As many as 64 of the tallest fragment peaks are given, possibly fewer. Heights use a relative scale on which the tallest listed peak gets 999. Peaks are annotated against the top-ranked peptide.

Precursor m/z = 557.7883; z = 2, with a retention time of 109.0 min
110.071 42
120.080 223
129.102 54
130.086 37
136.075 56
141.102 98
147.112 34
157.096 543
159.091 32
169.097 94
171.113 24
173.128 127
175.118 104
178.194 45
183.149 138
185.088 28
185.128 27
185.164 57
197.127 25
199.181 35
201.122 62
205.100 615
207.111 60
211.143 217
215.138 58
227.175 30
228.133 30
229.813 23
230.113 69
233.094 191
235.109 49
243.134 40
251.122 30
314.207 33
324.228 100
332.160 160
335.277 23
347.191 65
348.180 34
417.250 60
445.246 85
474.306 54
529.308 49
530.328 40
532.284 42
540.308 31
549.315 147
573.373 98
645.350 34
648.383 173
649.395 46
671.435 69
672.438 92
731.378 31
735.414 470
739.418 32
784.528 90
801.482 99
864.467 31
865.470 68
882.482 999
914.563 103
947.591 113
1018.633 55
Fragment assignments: 882.482: y7 | 205.100: a2 | 735.414: y6 | 120.080: F immonium | 233.094: b2 | 648.383: y5 | 549.315: y4 | 175.118: y1 | 207.111: internal FS-28 | 235.109: internal FS | 532.284: y4-17 | 864.467: y7-18 | 228.133: internal NL
Candidate: TMFSVNLFR
Conf.: 99%
Formula: C51H79N13O13S | Monoisotopic mass: 1113.5641 Da | Error: -1.8 ppm | Matched intensity: 46% | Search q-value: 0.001 | Organism: Homo sapiens | Precursor neutral mass: 1113.562 Da | Termini: one end was not made by the enzyme

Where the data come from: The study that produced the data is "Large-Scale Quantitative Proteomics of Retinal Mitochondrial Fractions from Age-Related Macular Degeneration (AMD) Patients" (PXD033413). This sample is of Homo sapiens origin. Sample conditions: material: retinal pigment epithelium, organelle-enriched fraction; clinical group: early AMD (Minnesota Grading System stage 2). For digestion, trypsin was used. The instrument was Orbitrap Fusion Lumos.